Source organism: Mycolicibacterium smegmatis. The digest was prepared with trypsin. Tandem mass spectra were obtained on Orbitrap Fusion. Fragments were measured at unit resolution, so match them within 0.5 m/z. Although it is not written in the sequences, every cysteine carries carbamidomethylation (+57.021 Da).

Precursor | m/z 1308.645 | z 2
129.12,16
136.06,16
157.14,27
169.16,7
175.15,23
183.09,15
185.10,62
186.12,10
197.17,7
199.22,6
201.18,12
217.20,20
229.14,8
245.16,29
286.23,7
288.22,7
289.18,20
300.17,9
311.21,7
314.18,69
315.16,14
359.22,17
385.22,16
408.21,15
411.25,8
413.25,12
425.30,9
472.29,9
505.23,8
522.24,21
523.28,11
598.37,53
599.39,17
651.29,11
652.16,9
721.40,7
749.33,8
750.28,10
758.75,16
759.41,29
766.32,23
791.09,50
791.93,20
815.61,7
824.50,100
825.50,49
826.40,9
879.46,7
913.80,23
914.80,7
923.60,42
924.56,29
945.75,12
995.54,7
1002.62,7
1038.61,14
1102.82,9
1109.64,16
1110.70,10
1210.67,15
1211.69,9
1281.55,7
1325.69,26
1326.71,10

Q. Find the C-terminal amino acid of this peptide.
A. Arginine (R)

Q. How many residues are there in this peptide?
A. A total of 24 residues.

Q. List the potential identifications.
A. LAEVPFYNEDIDTADVPEPAAALR
Posterior probability: 0.99

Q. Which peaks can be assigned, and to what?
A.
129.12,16 [n/a]
136.06,16 [Imm-Y]
157.14,27 [a2+ or y1-H2O+]
169.16,7 [n/a]
175.15,23 [y1+]
183.09,15 [n/a]
185.10,62 [b2+]
186.12,10 [n/a]
197.17,7 [n/a]
199.22,6 [n/a]
201.18,12 [n/a]
217.20,20 [n/a]
229.14,8 [n/a]
245.16,29 [n/a]
286.23,7 [a3+]
288.22,7 [y2+]
289.18,20 [n/a]
300.17,9 [n/a]
311.21,7 [n/a]
314.18,69 [b3+]
315.16,14 [n/a]
359.22,17 [y3+]
385.22,16 [a4+]
408.21,15 [n/a]
411.25,8 [n/a]
413.25,12 [b4+]
425.30,9 [n/a]
472.29,9 [n/a]
505.23,8 [n/a]
522.24,21 [n/a]
523.28,11 [n/a]
598.37,53 [y6+]
599.39,17 [y6+ iso1]
651.29,11 [n/a]
652.16,9 [n/a]
721.40,7 [n/a]
749.33,8 [n/a]
750.28,10 [n/a]
758.75,16 [n/a]
759.41,29 [n/a]
766.32,23 [n/a]
791.09,50 [n/a]
791.93,20 [n/a]
815.61,7 [n/a]
824.50,100 [y8+]
825.50,49 [y8+ iso1]
826.40,9 [n/a]
879.46,7 [n/a]
913.80,23 [n/a]
914.80,7 [n/a]
923.60,42 [y9+]
924.56,29 [y9+ iso1]
945.75,12 [n/a]
995.54,7 [n/a]
1002.62,7 [n/a]
1038.61,14 [y10+]
1102.82,9 [y20++]
1109.64,16 [y11+]
1110.70,10 [y11+ iso1]
1210.67,15 [y12+]
1211.69,9 [y12+ iso1]
1281.55,7 [n/a]
1325.69,26 [y13+]
1326.71,10 [y13+ iso1]